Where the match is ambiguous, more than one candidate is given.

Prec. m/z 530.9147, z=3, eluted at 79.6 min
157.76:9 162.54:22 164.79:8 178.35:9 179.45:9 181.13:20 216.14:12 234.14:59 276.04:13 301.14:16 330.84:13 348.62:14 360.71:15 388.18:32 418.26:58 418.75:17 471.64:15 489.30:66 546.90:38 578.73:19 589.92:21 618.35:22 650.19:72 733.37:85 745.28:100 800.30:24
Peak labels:
y2-18: 216.14
y2: 234.14
y4: 418.26
y5: 489.30
y7: 733.37
b6: 745.28
Best candidate: DDHTFELDEAALSK (very likely)
Calculated monoisotopic mass: 1589.7209 Da
Mass error: +0.8 ppm
Matched intensity: 48%
Cleavages seen: 5 of 13
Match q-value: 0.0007
Observed mass: 1589.722 Da
Order taken from the database: D1-E6, D8-E9, A11-L12, S13-K14

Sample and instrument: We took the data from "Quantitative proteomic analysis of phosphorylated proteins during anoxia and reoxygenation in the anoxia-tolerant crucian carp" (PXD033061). Species of origin: Carassius carassius. Experimental condition: material: brain; extract: phosphopeptides (TiO2 enrichment). Cleaved with trypsin. Spectrometer: Q Exactive.